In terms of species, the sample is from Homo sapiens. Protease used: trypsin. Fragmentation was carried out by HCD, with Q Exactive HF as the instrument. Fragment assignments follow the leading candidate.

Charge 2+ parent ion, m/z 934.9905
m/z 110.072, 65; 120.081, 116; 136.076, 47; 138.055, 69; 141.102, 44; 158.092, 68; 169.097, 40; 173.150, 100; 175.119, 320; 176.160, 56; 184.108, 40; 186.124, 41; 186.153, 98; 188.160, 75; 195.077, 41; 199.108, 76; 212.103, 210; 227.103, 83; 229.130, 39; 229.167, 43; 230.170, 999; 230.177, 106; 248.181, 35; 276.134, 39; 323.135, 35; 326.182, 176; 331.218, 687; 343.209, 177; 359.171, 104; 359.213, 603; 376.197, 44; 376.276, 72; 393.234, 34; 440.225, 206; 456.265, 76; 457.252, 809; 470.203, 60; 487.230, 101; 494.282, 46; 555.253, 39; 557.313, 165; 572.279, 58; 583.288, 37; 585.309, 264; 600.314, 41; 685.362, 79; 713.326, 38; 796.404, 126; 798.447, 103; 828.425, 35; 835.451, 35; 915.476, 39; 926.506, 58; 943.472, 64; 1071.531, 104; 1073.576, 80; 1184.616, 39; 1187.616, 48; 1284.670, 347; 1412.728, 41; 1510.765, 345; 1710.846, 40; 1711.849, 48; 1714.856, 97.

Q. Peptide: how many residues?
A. Its length is 14 residues.

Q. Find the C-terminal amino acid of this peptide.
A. Arginine, R.

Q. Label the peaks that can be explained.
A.
120.081  imm. F
141.102  PA-CO internal
158.092  y1-NH3
169.097  PA internal
175.119  y1
184.108  PN-CO internal
199.108  PE-CO internal
212.103  PN internal
227.103  PE internal
229.130  y2-NH3
230.170  intact tag
276.134  FQ internal
326.182  y3-NH3
331.218  a1
343.209  y3
359.171  PNF internal
359.213  b1
440.225  y4-NH3
456.265  b2
457.252  y4
487.230  PNFQ internal
555.253  y5-NH3
557.313  a3
572.279  y5
585.309  b3
600.314  PNFQL internal
685.362  y6
713.326  PEPNFQ internal
796.404  b5
798.447  y7
915.476  a6
926.506  y8
943.472  b6
1071.531  b7
1073.576  y9
1184.616  b8
1187.616  y10
1284.670  y11
1412.728  b10
1510.765  y13

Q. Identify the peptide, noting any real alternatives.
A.
1) (tmt)-EPEPNFQLLDNPAR	0.99

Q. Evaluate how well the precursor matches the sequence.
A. Error +1.8 ppm vs. calculated m/z 934.9888.

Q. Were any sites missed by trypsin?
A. None were missed.

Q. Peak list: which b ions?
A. b1, b2, b3, b5, b6, b7, b8 and b10.

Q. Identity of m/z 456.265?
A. The peak at m/z 456.265 is assigned to b2, which represents the first 2 residues (EP), charge 1+.